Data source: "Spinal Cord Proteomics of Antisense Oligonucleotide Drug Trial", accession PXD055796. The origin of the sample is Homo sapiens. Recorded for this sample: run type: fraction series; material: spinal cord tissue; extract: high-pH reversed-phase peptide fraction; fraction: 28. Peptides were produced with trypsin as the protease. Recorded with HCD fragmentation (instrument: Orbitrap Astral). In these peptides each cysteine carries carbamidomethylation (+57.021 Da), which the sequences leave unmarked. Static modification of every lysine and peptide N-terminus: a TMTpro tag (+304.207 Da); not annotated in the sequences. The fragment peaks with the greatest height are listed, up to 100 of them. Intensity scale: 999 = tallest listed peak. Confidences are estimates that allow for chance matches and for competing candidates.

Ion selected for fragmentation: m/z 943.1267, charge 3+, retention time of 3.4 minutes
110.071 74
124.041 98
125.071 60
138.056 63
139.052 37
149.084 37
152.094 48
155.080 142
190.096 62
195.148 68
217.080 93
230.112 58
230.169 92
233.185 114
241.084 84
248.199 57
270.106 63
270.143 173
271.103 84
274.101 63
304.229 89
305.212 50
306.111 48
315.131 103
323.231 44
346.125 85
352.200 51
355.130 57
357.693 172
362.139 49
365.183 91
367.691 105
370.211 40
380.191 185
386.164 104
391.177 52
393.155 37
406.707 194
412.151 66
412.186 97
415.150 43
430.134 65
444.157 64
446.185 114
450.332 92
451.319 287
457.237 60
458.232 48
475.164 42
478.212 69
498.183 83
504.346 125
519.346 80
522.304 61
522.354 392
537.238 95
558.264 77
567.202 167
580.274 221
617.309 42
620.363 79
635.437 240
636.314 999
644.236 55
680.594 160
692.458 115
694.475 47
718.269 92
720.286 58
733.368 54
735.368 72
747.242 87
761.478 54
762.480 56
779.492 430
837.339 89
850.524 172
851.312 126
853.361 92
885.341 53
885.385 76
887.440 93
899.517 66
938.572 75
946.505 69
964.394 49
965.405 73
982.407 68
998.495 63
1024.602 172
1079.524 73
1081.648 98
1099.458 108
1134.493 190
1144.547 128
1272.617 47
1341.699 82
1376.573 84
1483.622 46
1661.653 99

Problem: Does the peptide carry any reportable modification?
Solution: No, there is none to report.

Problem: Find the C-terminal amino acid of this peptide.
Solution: K, that is, lysine.

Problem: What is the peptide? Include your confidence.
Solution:
#1 SEDPPGQEAGSEEEGSSASGLAK, 0.99

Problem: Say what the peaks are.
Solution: 451.32 [y1], 522.35 [y2], 635.44 [y3], 692.46 [y4], 779.49 [y5], 850.52 [y6], 1024.60 [y8], 636.31 [b3], 733.37 [b4], 887.44 [b6], 1144.55 [b8], 1272.62 [b10], 504.35 [y2-H2O], 761.48 [y5-H2O], 762.48 [y5-NH3], 274.10 [int. GSE], 315.13 [int. GQE], 346.13 [int. SEE], 380.19 [int. PPGQ], 386.16 [int. GQEA], 475.16 [int. SEEE], 580.27 [int. PPGQEA], 305.21 [whole tag]

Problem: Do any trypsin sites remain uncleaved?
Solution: Count: 0.

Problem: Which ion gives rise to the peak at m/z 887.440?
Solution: m/z 887.440 is labelled b6, which refers to the first 6 residues (SEDPPG), charge 1+.